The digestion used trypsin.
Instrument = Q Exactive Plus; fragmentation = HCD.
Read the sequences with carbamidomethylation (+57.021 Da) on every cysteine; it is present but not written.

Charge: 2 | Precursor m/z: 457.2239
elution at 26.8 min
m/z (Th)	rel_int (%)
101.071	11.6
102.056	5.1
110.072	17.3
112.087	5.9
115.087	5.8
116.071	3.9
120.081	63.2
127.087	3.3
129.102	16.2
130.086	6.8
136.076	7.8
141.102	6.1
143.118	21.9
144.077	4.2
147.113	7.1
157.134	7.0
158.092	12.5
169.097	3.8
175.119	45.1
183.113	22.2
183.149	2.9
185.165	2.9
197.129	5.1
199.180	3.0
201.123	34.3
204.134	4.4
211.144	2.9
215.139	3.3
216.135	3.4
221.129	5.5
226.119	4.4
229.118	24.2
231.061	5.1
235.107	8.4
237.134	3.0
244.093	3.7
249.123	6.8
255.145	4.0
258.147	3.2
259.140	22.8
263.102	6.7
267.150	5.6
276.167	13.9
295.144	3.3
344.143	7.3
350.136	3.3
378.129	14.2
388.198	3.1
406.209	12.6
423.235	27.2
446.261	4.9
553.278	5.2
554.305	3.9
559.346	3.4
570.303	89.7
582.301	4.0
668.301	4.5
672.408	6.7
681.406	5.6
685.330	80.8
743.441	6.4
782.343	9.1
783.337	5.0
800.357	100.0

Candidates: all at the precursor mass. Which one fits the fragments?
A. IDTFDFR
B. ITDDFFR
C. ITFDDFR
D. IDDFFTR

Candidate D. A count of matched b and y ions gives 4 for A, 3 for B, 3 for C and 8 for D.

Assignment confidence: 0.99
Fragment matches:
112.087: Imm-R-17
120.081: Imm-F
158.092: y1-17
175.119: y1
201.123: a2
221.129: internal-FT-28
229.118: b2
231.061: internal-DD
235.107: internal-DF-28
249.123: internal-FT
259.140: y2-17
263.102: internal-DF
267.150: internal-FF-28
276.167: y2
295.144: internal-FF
344.143: b3
378.129: internal-DDF
406.209: y3-17
423.235: y3
553.278: y4-17
570.303: y4
668.301: y5-17
685.330: y5
782.343: y6-18
783.337: y6-17
800.357: y6